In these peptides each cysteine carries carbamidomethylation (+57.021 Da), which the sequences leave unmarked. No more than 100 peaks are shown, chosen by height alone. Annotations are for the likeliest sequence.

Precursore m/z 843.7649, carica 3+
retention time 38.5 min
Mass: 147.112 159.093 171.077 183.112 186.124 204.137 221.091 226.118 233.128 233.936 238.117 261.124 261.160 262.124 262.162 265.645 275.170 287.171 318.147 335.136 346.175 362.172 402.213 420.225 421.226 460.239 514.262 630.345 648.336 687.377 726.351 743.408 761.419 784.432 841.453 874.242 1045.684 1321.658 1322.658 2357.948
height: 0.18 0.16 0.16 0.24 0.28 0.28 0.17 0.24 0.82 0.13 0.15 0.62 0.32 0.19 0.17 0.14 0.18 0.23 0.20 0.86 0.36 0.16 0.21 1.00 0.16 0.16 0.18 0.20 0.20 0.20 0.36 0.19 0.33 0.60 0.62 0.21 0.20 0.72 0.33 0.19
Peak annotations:
147.112 y1
204.137 y2
275.170 y3
287.171 y7(2+)
630.345 y8
687.377 y9
784.432 y10
841.453 y11
1321.658 y15
335.136 b4
186.124 y2-18
726.351 b14-17(2+)
318.147 int PYG
362.172 int PYT
648.336 int PYTTGK
1322.658 y15+i
Best match: GGYGLPYTTGKLPYGYGPGGVAGAAGK (fairly high)
Molecular formula: C117H173N29O34
Calculated mass: 2528.2700 Da
Precursor error: +1.1 ppm
Cleavages seen: 10 of 26
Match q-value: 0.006
From protein: Elastin (ELN, P15502)
Neutral mass: 2528.273 Da

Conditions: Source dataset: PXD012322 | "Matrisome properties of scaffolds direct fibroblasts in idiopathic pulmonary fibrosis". The material is from Homo sapiens. The sample: clinical group: healthy. Enzyme used for proteolysis: trypsin. Fragment spectra were generated by HCD and measured on Q Exactive.